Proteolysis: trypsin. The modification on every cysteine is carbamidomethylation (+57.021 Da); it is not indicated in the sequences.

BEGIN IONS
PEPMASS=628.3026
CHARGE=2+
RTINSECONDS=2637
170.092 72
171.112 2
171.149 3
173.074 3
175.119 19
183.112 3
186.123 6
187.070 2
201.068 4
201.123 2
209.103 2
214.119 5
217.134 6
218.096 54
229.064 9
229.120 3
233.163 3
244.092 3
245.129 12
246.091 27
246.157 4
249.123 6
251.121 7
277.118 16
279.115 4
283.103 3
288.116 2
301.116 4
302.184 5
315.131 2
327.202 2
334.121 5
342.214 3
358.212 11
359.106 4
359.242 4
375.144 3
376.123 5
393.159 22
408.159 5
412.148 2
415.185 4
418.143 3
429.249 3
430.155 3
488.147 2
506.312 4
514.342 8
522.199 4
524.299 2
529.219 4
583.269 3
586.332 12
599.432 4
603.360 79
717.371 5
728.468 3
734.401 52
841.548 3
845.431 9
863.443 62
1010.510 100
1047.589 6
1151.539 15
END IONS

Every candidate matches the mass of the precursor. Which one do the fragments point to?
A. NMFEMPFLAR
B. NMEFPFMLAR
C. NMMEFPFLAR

NMFEMPFLAR, listed as A.

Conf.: 0.99
What each peak is:
* 175.119 = y1
* 217.134 = PF-CO internal
* 218.096 = a2
* 229.064 = b2-NH3
* 245.129 = PF internal
* 246.091 = b2
* 246.157 = y2
* 249.123 = FE-CO internal
* 251.121 = MF-CO internal
* 277.118 = FE internal
* 279.115 = MF internal
* 302.184 = y5(2+)
* 342.214 = y3-NH3
* 358.212 = PFL internal
* 359.242 = y3
* 375.144 = b3-H2O
* 393.159 = b3
* 408.159 = MFE internal
* 429.249 = PFLA internal
* 506.312 = y4
* 522.199 = b4
* 586.332 = y5-NH3
* 603.360 = y5
* 717.371 = y6-NH3
* 734.401 = y6
* 845.431 = y7-H2O
* 863.443 = y7
* 1010.510 = y8